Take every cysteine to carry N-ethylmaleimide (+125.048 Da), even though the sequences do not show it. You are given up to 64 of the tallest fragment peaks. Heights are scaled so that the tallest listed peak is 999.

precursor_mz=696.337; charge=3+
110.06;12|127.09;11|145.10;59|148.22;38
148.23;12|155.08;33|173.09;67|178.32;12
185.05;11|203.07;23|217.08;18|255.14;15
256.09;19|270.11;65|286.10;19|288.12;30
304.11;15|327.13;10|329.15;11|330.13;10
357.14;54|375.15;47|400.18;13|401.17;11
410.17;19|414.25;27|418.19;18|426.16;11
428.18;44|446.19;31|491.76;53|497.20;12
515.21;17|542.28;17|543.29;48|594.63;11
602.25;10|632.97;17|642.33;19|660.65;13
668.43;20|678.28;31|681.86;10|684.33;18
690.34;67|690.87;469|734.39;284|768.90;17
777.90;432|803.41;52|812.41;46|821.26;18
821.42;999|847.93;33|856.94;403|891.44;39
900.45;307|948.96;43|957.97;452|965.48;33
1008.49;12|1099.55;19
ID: ATDSASSSPSLTPARDEAAPR
P(correct): 99%
PTMs: none
Formula: C84H139N27O35
Calculated monoisotopic mass: 2085.9927 Da
Explained intensity: 91%
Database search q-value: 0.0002
Neutral mass: 2085.989 Da
Order not fixed by the main ion series: P9-L11, P13-D16, A18-R21
Identified fragments:
821.42: y16(2+)
690.87: y13(2+)
957.97: y19(2+)
777.90: y15(2+)
856.94: y17(2+)
900.45: y18(2+)
734.39: y14(2+)
173.09: b2
690.34: precursor-H2O(3+)
270.11: b3-H2O
145.10: a2
357.14: b4-H2O
491.76: y9(2+)
543.29: y5
375.15: b4
812.41: y16-H2O(2+)
428.18: b5-H2O
948.96: y19-H2O(2+)
891.44: y18-H2O(2+)
965.48: y9-NH3
155.08: b2-H2O
847.93: y17-H2O(2+)
446.19: b5
288.12: b3
414.25: y4
203.07: internal DS
286.10: internal TDS-H2O
217.08: internal TD
418.19: a5
515.21: b6-H2O
542.28: y10(2+)
768.90: y15-H2O(2+)
304.11: internal TDS
255.14: y2-NH3
1008.49: y20(2+)
185.05: internal DS-H2O
681.86: y13-H2O(2+)
602.25: b7-H2O

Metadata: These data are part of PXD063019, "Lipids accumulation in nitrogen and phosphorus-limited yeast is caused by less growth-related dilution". Species in the dataset: Yarrowia lipolytica and Rhodotorula toruloides. Sample conditions: strain: IFO0880; material: cells; method: label-free data-dependent acquisition, Orbitrap Fusion Lumos. The digesting enzyme was trypsin. Fragmentation type: HCD.